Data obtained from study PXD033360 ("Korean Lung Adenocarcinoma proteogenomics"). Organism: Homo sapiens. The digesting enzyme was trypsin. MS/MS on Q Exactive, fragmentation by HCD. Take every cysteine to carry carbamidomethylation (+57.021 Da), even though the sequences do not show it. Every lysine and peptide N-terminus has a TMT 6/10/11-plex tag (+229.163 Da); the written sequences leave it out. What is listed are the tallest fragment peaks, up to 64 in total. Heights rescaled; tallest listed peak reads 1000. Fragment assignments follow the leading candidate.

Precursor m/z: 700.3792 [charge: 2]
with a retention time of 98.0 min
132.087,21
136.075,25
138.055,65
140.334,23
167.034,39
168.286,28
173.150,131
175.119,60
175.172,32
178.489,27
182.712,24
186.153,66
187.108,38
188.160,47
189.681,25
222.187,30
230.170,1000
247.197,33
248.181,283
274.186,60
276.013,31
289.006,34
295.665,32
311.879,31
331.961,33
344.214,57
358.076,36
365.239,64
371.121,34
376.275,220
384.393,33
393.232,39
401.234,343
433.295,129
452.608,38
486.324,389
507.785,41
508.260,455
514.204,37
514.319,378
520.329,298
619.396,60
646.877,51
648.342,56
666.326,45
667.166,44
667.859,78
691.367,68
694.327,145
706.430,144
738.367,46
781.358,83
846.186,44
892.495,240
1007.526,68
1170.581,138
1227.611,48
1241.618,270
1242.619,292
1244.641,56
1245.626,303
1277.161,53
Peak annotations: 376.275 -> y1 | 433.295 -> y2 | 520.329 -> y3 | 619.396 -> y4 | 706.430 -> y5 | 892.495 -> y7 | 1007.526 -> y8 | 393.232 -> b1 | 508.260 -> b2 | 694.327 -> b4 | 781.358 -> b5 | 365.239 -> a1 | 666.326 -> a4 | 691.367 -> parent-H2O²⁺ | 136.075 -> imm(Y) | 230.170 -> cleaved tag
Match: YDGESVSGK, probability 99%
Calculated monoisotopic mass: 1398.7397 Da
Error: +3.0 ppm
Matched intensity: 43%
Backbone bonds with an ion: 7 of 8
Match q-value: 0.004
From protein: Vacuolar protein sorting-associated protein 26A (VPS26A, O75436)
Specificity: one end was not made by the enzyme
Residues the ladder does not order: G3-E4